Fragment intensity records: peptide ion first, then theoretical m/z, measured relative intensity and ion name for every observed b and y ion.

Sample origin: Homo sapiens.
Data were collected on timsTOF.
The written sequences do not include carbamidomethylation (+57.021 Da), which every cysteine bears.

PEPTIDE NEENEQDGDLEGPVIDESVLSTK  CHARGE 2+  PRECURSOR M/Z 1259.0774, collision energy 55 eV
248.160 70 y(2)
335.193 68 y(3)
373.135 44 b(3)
448.277 75 y(4)
744.279 11 b(6)
763.420 86 y(7)
859.306 63 b(7)
991.531 100 y(9)
1031.355 9 b(9)
1144.439 78 b(10)
1187.652 52 y(11)

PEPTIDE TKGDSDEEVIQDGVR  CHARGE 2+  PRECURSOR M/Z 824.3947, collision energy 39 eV
230.150 66 b(2)
331.209 54 y(3)
402.198 75 b(4)
446.236 48 y(4)
489.230 8 b(5)
574.294 30 y(5)
604.257 42 b(6)
687.378 71 y(6)
733.300 23 b(7)
915.489 40 y(8)
961.411 100 b(9)
1044.532 12 y(9)
1246.591 52 y(11)

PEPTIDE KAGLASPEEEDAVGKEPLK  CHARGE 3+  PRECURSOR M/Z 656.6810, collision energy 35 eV
260.197 45 y(2)
357.250 35 y(3)
370.245 62 b(4)
421.261 100 y(8)++
441.282 52 b(5)
478.774 79 y(9)++
528.314 31 b(6)
564.264 68 b(11)++
599.783 64 b(12)++
614.387 23 y(5)
671.409 93 y(6)
754.409 61 b(8)
764.380 59 y(14)++
770.477 25 y(7)
799.899 51 y(15)++
806.397 83 b(16)++
841.514 60 y(8)
854.923 78 b(17)++
883.452 69 b(9)
884.952 85 y(17)++
911.465 61 b(18)++
920.470 58 y(18)++
956.541 22 y(9)
1012.495 37 b(10)
1085.584 84 y(10)
1127.521 46 b(11)
1198.559 65 b(12)
1297.627 19 b(13)
1440.722 42 y(13)